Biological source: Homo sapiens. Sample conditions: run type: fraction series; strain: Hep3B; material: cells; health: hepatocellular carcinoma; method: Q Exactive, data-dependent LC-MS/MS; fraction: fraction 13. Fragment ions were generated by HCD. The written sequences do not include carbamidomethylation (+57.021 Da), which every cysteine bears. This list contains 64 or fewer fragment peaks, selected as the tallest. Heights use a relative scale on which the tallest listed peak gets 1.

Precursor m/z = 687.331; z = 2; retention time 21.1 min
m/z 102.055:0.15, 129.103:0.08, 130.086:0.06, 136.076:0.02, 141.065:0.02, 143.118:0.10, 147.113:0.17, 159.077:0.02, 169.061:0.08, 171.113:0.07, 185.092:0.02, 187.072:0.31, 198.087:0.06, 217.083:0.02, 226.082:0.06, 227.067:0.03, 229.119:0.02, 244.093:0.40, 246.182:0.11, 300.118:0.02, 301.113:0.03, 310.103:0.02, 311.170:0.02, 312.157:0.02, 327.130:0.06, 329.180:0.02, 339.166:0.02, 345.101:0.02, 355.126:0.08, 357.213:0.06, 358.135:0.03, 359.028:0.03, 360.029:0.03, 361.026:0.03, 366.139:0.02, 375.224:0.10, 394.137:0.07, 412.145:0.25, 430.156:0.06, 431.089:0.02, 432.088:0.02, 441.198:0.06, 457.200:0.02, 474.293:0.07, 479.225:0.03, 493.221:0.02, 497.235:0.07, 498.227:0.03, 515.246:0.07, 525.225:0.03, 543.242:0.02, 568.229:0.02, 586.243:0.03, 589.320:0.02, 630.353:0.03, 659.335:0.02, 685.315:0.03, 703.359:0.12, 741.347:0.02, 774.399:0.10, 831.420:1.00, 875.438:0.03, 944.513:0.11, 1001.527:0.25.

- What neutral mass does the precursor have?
  Mass (neutral) 1372.647 Da, computed as (m/z − 1.00728) × 2.

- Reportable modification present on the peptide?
  No, none.

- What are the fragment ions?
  [(831.420, "y8"), (244.093, "b3"), (187.072, "b2"), (1001.527, "y10"), (412.145, "b5-H2O"), (147.113, "y1"), (102.055, "a1"), (703.359, "y6"), (246.182, "y2"), (944.513, "y9"), (143.118, "int. GI-CO"), (375.224, "y3"), (774.399, "y7"), (355.126, "b4-H2O"), (169.061, "b2-H2O"), (129.103, "y1-H2O"), (515.246, "a6"), (474.293, "y4"), (171.113, "int. GI"), (430.156, "b5"), (357.213, "y3-H2O"), (130.086, "y1-NH3"), (226.082, "b3-H2O"), (358.135, "int. GAND"), (525.225, "b6-H2O"), (301.113, "int. AND"), (543.242, "b6"), (159.077, "a2"), (589.320, "y5"), (229.119, "int. VE")]

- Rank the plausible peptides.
  EGGEGIGANDVEVK
Probability correct: 99%
Competing matches: none in contention

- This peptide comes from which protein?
  Dystonin (DST, Q03001), residues 259 to 272.

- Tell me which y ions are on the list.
  y1, y2, y3, y4, y5, y6, y7, y8, y9 and y10.